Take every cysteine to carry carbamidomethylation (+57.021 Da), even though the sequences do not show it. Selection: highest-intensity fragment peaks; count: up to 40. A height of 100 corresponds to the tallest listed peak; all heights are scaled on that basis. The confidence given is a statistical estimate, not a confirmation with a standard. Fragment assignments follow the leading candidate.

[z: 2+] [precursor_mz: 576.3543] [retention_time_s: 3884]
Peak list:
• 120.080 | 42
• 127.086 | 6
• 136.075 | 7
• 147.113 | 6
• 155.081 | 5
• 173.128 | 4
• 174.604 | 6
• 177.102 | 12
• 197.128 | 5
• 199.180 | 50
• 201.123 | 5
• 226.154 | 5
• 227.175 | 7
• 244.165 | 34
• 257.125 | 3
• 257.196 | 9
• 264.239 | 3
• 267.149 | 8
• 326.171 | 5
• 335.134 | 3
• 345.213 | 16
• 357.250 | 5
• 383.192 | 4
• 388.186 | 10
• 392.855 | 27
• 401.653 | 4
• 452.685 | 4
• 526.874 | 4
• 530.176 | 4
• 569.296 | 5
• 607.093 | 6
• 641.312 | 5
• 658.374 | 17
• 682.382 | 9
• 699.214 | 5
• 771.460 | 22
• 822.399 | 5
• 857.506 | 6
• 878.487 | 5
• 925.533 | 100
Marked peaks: y1 = 147.11, y2 = 244.17, y3 = 357.25, y6 = 658.37, y7 = 771.46, y9 = 925.53, b2 = 227.18, y2-H2O = 226.15, a2 = 199.18, int(GP-CO) = 127.09, int(GP) = 155.08, int(PLD) = 326.17, int(GPLD) = 383.19
Putative peptide: LIGPLDSVLPK, confident
Theoretical neutral mass: 1150.6962 Da; Mass error: -1.8 ppm; Cleavages seen: 6 of 10; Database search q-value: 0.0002; Source protein: Nuclear protein localization, putative (C4Q7T4)

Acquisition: The sample was prepared from Schistosoma mansoni. Sample details: material: esophageal fragment of adult worm; time: adult, 45 days after mouse infection. Digestion enzyme: trypsin. MS/MS acquired on Q Exactive HF.